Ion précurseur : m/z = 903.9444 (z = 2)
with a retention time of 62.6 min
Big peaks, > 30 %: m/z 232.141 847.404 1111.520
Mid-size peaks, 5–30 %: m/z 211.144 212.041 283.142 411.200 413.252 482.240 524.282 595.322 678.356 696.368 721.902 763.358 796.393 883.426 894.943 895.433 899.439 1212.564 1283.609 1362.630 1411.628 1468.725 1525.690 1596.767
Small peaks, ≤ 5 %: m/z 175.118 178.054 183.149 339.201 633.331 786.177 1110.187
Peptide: LPAGGQATPMSYTGKDGR, probability 99%
Mods: none
Molecular formula: C76H123N23O26S
Share of listed intensity explained: 79%
Bonds covered: 12 of 17
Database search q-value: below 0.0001
Protein: Glucose dehydrogenase (gcd, Q9I1I5)
Taxon: Pseudomonas aeruginosa
Observed mass: 1805.874 Da
Explained peaks: {"1111.520": "y10", "847.404": "y17²⁺", "232.141": "y2", "1212.564": "y11", "1283.609": "y12", "895.433": "prec-NH3²⁺", "696.368": "b8", "411.200": "int PAGGQ", "524.282": "b6", "595.322": "b7", "1525.690": "y15", "678.356": "b8-H2O", "883.426": "y8", "796.393": "y7", "1596.767": "y16", "894.943": "prec-H2O²⁺", "211.144": "b2", "283.142": "int PAGG", "763.358": "y15²⁺", "183.149": "a2", "633.331": "y6", "339.201": "b4", "175.118": "y1"}

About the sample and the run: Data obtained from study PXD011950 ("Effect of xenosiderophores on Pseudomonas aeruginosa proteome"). The material is from Pseudomonas aeruginosa PAO1. Recorded for this sample: strain: PAO1; material: cell lysate; medium: iron-starvation medium. The digest was prepared with trypsin. Acquisition instrument: Q Exactive.